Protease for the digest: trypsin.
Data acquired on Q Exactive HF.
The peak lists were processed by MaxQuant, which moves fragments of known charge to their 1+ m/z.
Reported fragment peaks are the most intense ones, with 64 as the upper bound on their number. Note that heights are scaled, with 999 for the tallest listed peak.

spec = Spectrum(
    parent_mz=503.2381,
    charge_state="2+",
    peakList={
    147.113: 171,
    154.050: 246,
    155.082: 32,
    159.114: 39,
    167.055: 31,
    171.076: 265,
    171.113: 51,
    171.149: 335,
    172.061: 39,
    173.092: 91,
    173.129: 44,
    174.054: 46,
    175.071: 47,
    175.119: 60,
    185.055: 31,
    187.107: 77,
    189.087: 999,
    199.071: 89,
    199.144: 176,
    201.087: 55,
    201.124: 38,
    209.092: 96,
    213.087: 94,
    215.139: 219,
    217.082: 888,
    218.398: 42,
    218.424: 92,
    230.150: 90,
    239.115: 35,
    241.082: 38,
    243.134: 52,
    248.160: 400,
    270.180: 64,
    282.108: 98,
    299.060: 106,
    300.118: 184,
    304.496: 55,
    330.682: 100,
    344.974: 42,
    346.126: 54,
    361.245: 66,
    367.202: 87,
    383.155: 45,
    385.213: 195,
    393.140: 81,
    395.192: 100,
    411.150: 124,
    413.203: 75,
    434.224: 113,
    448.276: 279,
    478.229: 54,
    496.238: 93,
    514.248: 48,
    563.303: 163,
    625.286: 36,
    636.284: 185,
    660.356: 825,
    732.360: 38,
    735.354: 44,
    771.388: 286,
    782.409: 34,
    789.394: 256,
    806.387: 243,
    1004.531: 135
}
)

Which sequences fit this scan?
SEEPDSITK
Certainty: confident, 99%

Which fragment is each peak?
y_1 147.113, int(SI-CO) 173.129, a_2 189.087, b_2-H2O 199.071, int(SI) 201.124, int(PD) 213.087, int(IT) 215.139, b_2 217.082, y_2-H2O 230.150, y_2 248.160, int(PDS-H2O) 282.108, int(PDS) 300.118, y_6++ 330.682, b_3 346.126, y_3 361.245, int(PDSI) 413.203, y_4 448.276, int(PDSIT) 514.248, y_5 563.303, y_6 660.356, y_7-H2O 771.388, y_7 789.394

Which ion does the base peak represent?
It is a_2 at m/z 189.087: the first 2 residues (SE), charge 1+, minus CO.